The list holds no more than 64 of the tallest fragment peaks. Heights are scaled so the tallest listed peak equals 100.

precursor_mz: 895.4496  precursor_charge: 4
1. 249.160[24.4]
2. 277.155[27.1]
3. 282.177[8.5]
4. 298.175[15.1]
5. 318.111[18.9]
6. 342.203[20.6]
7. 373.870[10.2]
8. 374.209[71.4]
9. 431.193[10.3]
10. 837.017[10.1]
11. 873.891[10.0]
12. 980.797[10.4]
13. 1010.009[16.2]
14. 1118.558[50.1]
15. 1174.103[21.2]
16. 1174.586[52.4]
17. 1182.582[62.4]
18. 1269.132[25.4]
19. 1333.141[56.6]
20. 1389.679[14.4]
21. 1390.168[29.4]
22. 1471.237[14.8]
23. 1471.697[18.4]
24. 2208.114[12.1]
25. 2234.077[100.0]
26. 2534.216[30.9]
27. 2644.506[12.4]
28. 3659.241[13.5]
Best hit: LVESPIYIEGMISEASAIHMSYAHYLGADVRR (prob. 0.60); else none of these (prob. 0.40)
Explained peaks:
y20 2234.077
y21 2+ 1174.103
y26 3+ 980.797
b3 342.203
y12-H2O 1389.679
int SPI 298.175
int EGM 318.111
int PIY 374.209
int IEGM 431.193

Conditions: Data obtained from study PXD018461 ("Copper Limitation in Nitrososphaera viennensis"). Derived from Nitrososphaera viennensis EN76. The sample: strain: EN76; material: cells; treatment: copper limitation (TETA chelator); time: 13 days; extract: TRIzol protein extract. Digestion protease: trypsin. Measured on Q Exactive Plus. Multiply charged fragments may be listed at their singly charged m/z, since the data were charge-deconvoluted.